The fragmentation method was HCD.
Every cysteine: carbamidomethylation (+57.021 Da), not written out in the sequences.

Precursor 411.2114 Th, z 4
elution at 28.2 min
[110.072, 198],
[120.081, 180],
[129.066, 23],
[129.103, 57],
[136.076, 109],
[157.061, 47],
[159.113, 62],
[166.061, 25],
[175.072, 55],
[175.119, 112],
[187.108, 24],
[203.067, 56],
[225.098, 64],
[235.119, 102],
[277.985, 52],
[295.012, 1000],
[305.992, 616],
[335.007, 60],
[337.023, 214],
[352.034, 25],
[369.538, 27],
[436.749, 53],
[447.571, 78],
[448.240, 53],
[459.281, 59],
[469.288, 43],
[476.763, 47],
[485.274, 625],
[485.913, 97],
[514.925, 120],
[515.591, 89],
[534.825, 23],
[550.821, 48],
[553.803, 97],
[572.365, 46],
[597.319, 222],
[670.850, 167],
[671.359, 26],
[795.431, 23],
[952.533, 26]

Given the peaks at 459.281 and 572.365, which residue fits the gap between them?
The match is leucine or isoleucine (L/I): gap 113.084, residue mass 113.084.

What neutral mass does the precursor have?
The m/z less the proton mass (1.00728), all multiplied by 4, is 1640.816 Da.

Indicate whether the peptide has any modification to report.
None.

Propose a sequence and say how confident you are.
VSDFSHPHYLAGRR, very strong

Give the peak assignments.
110.072 Imm-H; 120.081 Imm-F; 129.066 internal-AG; 136.076 Imm-Y; 159.113 a2; 175.072 internal-SD-28; 175.119 y1; 187.108 b2; 203.067 internal-SD; 225.098 internal-SH; 235.119 internal-HP; 369.538 y9^3; 436.749 y7^2; 447.571 y11^3; 459.281 y4; 476.763 y8-17^2; 485.274 y8^2; 485.913 y12^3; 514.925 y13^3; 553.803 y9^2; 572.365 y5; 597.319 y10^2; 670.850 y11^2

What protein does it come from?
Cytosolic non-specific dipeptidase (CNDP2, Q96KP4), residues 386 to 399.

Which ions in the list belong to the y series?
y1, y4, y5, y7, y8, y9, y10, y11, y12 and y13.